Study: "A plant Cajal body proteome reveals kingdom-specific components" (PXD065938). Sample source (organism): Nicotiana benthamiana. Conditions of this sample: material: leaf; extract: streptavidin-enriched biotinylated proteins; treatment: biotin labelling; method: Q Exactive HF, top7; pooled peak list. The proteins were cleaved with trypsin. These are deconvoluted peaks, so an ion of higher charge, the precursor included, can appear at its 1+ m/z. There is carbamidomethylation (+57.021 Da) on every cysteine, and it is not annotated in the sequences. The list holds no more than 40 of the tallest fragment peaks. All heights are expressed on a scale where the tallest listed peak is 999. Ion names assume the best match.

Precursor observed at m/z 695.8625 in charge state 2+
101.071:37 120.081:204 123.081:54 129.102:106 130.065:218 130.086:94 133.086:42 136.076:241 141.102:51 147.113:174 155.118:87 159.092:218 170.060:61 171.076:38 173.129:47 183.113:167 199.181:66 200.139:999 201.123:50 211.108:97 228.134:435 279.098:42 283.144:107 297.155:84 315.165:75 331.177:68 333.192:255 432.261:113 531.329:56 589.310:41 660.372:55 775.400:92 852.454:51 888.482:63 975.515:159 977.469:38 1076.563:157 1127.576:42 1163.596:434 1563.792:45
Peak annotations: 129.102 -> y1-H2O+, 130.086 -> y1-NH3+, 147.113 -> y1+, 159.092 -> immonium W, 173.129 -> int. LS-CO, 183.113 -> int. LS-H2O, 200.139 -> a2+, 201.123 -> int. LS, 211.108 -> b2-NH3+, 228.134 -> b2+, 297.155 -> b3-H2O+, 315.165 -> b3+, 333.192 -> y2+, 432.261 -> y3+, 531.329 -> y4+, 775.400 -> y6+, 888.482 -> y7+, 975.515 -> y8+, 1076.563 -> y9+, 1163.596 -> y10+
Shortlist:
#1 NLSTSLEDVVWK 50%
#2 NLSTSLDEVVWK 35%
Another sequence also explains some of the peaks.
Neutral mass: 1389.710 Da